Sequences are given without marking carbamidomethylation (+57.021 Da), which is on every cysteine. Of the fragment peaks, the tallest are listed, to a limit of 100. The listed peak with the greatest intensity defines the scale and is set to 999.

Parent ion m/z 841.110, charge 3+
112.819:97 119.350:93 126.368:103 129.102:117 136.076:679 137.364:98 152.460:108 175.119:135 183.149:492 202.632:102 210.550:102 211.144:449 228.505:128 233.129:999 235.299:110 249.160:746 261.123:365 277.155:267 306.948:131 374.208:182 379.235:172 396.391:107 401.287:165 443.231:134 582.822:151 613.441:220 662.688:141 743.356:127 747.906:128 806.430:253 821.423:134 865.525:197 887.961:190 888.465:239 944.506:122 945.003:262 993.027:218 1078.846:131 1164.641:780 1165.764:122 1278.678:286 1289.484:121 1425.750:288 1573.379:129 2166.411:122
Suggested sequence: YIPYPLYSVFNPSDHDLVLIR
Confidence: 0.99
Molecular formula: C121H177N27O32 | Theoretical neutral mass: 2520.3053 Da
Peak assignments: y1 (175.119), y3 (401.287), y5 (613.441), y7 (865.525), y10 (1164.641), y10 2+ (582.822), y11 (1278.678), y12 (1425.750), y14 2+ (806.430), y15 2+ (887.961), y16 2+ (944.506), y17 2+ (993.027), b2 (277.155), b3 (374.208), a2 (249.160), internal IP-CO (183.149), internal IP (211.144), internal PY-CO (233.129), internal PY (261.123), imm Y (136.076), y15 2+ M+1 (888.465), y16 2+ M+1 (945.003)

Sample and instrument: Proteolytic enzyme: trypsin. The instrument used was Q Exactive.